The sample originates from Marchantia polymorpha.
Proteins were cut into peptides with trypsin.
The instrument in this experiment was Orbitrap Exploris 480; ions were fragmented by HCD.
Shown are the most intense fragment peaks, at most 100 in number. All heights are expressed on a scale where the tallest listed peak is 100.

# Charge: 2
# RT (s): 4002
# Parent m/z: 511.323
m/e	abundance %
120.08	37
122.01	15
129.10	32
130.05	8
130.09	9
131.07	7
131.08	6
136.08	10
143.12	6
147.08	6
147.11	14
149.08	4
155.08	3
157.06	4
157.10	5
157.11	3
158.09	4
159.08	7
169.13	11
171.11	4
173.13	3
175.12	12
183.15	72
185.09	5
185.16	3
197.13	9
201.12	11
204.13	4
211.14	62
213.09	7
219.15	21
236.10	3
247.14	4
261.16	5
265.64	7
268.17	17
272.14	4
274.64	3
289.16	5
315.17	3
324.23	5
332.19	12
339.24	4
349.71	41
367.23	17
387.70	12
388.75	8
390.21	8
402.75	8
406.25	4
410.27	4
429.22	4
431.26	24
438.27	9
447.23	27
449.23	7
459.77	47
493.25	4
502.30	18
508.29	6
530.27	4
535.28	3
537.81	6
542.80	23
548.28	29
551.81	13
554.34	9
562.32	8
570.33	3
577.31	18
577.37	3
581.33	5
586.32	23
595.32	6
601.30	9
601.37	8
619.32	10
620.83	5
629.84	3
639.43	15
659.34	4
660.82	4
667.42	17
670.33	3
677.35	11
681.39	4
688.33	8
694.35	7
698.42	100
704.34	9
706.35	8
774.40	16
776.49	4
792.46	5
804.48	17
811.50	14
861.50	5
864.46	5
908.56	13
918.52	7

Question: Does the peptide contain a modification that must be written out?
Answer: No modifications to list.

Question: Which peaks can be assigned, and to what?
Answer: y1 +K at 147.11, y2 +N at 261.16, y3 +A at 332.19, y4 +V at 431.26, y5 +A at 502.30, y6 +V at 601.37, y7 +P at 698.42, y7++ at 349.71, y8 +L at 811.50, y8++ at 406.25, y9 +P at 908.56, b2 +IP at 211.14, b3 +L at 324.23, y1-H2O at 129.10, y1-NH3 at 130.09, y3-NH3 at 315.17, y7-NH3 at 681.39, a2 at 183.15, PVA internal at 268.17, PVAV internal at 367.23, PVAVA internal at 438.27, PLPVAV internal at 577.37

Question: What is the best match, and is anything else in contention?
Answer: IPLPVAVANK, 99%
Further peaks fit a co-eluting peptide: RVLGQLHGGPSSC(+45.99)SATGTNR/4 at m/z 511.75, with y1 at 175.12, y2 at 289.16, y3 at 390.21, y4 at 447.23, y5 at 548.28, b5 at 554.34, y6 at 619.32, b6 at 667.42, y7 at 706.35, b7 at 804.48, b8 at 861.50, b9 at 918.52